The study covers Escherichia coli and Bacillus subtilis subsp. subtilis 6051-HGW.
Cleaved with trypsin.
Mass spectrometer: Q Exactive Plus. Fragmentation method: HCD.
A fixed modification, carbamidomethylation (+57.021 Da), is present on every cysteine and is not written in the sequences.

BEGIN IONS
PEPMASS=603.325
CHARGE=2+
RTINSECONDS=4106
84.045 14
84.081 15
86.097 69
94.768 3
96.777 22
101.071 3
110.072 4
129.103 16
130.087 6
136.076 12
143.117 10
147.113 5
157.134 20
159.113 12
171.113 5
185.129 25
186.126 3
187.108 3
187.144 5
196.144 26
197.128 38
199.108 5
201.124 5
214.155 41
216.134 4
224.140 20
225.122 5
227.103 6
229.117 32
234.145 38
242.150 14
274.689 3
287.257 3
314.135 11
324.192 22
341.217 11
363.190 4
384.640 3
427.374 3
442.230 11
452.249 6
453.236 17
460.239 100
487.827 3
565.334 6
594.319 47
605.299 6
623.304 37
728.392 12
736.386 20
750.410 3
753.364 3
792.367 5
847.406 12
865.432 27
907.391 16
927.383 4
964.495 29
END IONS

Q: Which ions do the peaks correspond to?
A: 147.113 is y1 +K, 234.145 is y2 +S, 363.190 is y3 +E, 460.239 is y4 +P, 623.304 is y5 +Y, 736.386 is y6 +L, 865.432 is y7 +E, 964.495 is y8 +V, 242.150 is b2 +QL, 341.217 is b3 +V, 129.103 is y1-H2O, 130.087 is y1-NH3, 216.134 is y2-H2O, 442.230 is y4-H2O, 224.140 is b2-H2O, 225.122 is b2-NH3, 324.192 is b3-NH3, 452.249 is b4-H2O, 453.236 is b4-NH3, 565.334 is b5-H2O, 728.392 is b6-H2O, 101.071 is a1, 214.155 is a2, 594.319 is precursor-H2O(2+), 199.108 is int(PE-CO), 201.124 is int(VE-CO), 227.103 is int(PE), 229.117 is int(VE), 314.135 is int(PES), 84.045 is imm(E-H2O), 84.081 is imm(K-NH3), 86.097 is imm(L/I), 136.076 is imm(Y)

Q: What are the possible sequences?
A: QLVELYPESK
Confidence: almost certain, 99%

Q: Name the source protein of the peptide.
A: Transcriptional regulatory protein DegU (degU, P13800, Bacillus subtilis), residues 70 to 79.

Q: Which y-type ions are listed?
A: y1, y2, y3, y4, y5, y6, y7 and y8.